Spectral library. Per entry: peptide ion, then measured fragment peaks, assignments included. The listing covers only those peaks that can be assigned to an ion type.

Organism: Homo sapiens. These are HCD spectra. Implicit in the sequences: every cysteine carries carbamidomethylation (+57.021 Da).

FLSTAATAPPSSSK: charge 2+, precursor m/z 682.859
120.081; 275 immonium F
129.102; 144 y1-H2O+
130.086; 24 y1-NH3+
145.097; 22 TA-CO internal
147.113; 64 y1+
155.081; 20 TA-H2O internal
169.096; 19 AP internal
171.076; 68 ST-H2O internal
173.092; 26 TA internal
189.086; 19 ST internal
201.124; 21 LS internal
233.164; 405 a2+
261.160; 180 b2+
282.146; 19 PPS internal
330.180; 20 b3-H2O+
348.190; 57 b3+
431.228; 48 b4-H2O+
502.266; 28 b5-H2O+
505.262; 78 y5+
520.279; 18 b5+
543.773; 49 y12-H2O++
584.307; 102 y6-H2O+
602.314; 999 y6+
673.349; 214 y7+
745.390; 44 b8-H2O+
774.397; 304 y8+
827.422; 28 y9-H2O+
845.433; 391 y9+
916.469; 183 y10+
1017.522; 101 y11+
1086.532; 23 y12-H2O+
1104.551; 274 y12+
Posterior probability: 99%

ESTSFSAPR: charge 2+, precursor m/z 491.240
120.082; 227 immonium F
131.082; 61 SA-CO internal
159.077; 78 SA internal
169.098; 28 AP internal
175.120; 152 y1+
189.088; 169 a2+
199.072; 76 b2-H2O+
207.114; 51 y4-NH3++
217.083; 55 b2+
255.147; 145 y2-NH3+
272.173; 211 y2+
343.212; 73 y3+
430.242; 999 y4+
559.301; 44 y5-H2O+
577.312; 650 y5+
664.344; 575 y6+
747.387; 48 y7-H2O+
765.389; 331 y7+
Posterior probability: 99%

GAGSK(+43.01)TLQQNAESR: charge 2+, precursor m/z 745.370
129.066; 68 b2+
157.109; 26 y1-H2O+
175.119; 209 y1+
186.088; 60 b3+
255.108; 24 b4-H2O+
262.151; 299 y2+
273.119; 89 b4+
298.153; 31 GSK(+43.01)-H2O internal
316.161; 24 GSK(+43.01) internal
391.195; 214 y3+
426.212; 104 b5-H2O+
427.198; 92 b5-NH3+
444.220; 63 b5+
462.233; 162 y4+
528.245; 85 b6-NH3+
576.273; 354 y5+
600.804; 72 y10-NH3++
609.315; 56 y10++
640.339; 65 b7-H2O+
641.327; 62 b7-NH3+
658.353; 36 b7+
704.332; 545 y6+
736.359; 666 parent-H2O++
768.399; 23 b8-H2O+
769.391; 27 b8-NH3+
815.362; 118 y7-NH3+
832.389; 817 y7+
928.441; 21 y8-NH3+
945.478; 595 y8+
1028.514; 35 b10+
1029.501; 30 y9-NH3+
1046.524; 999 y9+
1200.594; 75 y10-NH3+
1217.611; 73 y10+
Posterior probability: 95%

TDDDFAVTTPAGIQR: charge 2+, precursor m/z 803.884
120.081; 36 immonium F
175.119; 43 y1+
217.081; 58 b2+
231.060; 23 DD internal
263.103; 22 DF internal
303.175; 31 y2+
332.108; 51 b3+
378.127; 49 DDF internal
429.125; 53 b4-H2O+
447.132; 180 b4+
449.165; 49 DDFA internal
493.159; 25 DDDF internal
566.206; 88 a5+
576.195; 33 b5-H2O+
594.199; 25 b5+
641.372; 490 y6+
647.232; 108 b6-H2O+
665.239; 147 b6+
742.426; 266 y7+
764.310; 33 b7+
843.466; 999 y8+
942.533; 456 y9+
1013.572; 436 y10+
1160.632; 51 y11+
Posterior probability: 99%

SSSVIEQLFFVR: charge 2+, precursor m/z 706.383
120.081; 57 immonium F
157.060; 61 b2-H2O+
175.071; 65 b2+
175.120; 91 y1+
213.160; 55 VI internal
243.136; 58 IE internal
244.093; 511 b3-H2O+
262.104; 104 b3+
274.186; 61 y2+
333.174; 84 a4+
343.160; 445 b4-H2O+
361.172; 92 b4+
421.258; 90 y3+
568.324; 302 y4+
681.404; 127 y5+
809.470; 391 y6+
938.514; 999 y7+
1051.592; 887 y8+
1150.648; 94 y9+
Posterior probability: 99%